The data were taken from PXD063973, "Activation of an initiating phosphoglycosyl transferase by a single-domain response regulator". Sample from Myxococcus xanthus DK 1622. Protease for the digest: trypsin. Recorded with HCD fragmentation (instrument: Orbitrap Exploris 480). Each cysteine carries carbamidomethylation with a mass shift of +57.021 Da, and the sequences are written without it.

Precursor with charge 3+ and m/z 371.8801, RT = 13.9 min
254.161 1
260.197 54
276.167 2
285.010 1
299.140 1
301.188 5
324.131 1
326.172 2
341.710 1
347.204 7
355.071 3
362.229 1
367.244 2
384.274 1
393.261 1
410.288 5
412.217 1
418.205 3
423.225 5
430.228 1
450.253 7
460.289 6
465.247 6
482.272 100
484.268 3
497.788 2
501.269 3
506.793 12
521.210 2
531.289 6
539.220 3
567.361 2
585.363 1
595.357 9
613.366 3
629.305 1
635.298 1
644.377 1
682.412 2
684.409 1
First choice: TLRIEAEGPK (very high)
Modifications: none
Elemental formula: C48H84N14O16
Monoisotopic mass: 1112.6190 Da
Precursor mass error: -0.5 ppm
From protein: DNA-directed RNA polymerase subunit alpha (rpoA, Q1D748)
Measured neutral mass: 1112.618 Da
Order not fixed by the main ion series: R3-E5, G8-P9
Peak identities:
506.793: y9 2+
595.357: b5-H2O
450.253: y8 2+
301.188: y3
613.366: b5
484.268: b9 2+
501.269: y5
497.788: y9-H2O 2+
430.228: y4
412.217: y4-H2O
684.409: b6